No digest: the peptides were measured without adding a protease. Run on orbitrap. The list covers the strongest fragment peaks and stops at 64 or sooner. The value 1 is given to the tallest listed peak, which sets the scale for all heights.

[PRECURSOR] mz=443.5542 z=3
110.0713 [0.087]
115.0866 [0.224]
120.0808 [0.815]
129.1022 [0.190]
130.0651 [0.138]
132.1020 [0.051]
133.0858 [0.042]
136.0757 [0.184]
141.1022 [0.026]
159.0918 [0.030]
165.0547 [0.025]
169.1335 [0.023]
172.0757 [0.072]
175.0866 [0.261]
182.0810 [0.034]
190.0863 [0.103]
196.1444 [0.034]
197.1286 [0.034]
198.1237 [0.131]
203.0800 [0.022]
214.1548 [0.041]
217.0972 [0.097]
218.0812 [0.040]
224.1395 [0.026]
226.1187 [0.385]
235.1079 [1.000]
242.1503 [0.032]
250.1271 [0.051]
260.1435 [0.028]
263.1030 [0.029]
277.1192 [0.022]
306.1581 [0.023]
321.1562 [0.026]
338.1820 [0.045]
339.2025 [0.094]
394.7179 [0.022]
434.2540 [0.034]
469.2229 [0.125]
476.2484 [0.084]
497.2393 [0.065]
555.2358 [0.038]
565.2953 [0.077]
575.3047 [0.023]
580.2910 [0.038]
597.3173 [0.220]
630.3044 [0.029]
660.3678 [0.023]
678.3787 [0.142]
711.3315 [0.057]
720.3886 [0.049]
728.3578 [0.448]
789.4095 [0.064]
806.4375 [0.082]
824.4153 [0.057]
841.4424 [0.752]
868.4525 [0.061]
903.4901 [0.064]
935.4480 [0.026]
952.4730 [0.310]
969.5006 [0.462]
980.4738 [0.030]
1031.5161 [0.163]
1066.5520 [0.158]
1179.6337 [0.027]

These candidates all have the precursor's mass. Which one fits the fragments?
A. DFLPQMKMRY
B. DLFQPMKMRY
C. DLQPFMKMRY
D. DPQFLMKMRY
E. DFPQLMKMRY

Candidate E: DFPQLMKMRY. Per candidate, the matched b and y ions number 7 for A, 5 for B, 5 for C, 6 for D and 9 for E.

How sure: 99%
Peaks accounted for:
182.0810 → y1 +Y
338.1820 → y2 +R
469.2229 → y3 +M
597.3173 → y4 +K
728.3578 → y5 +M
841.4424 → y6 +L
969.5006 → y7 +Q
1066.5520 → y8 +P
263.1030 → b2 +DF
321.1562 → y2-NH3
580.2910 → y4-NH3
711.3315 → y5-NH3
824.4153 → y6-NH3
952.4730 → y7-NH3
235.1079 → a2
198.1237 → int(PQ-CO)
214.1548 → int(QL-CO)
226.1187 → int(PQ)
242.1503 → int(QL)
260.1435 → int(MK)
339.2025 → int(PQL)
120.0808 → imm. F
136.0757 → imm. Y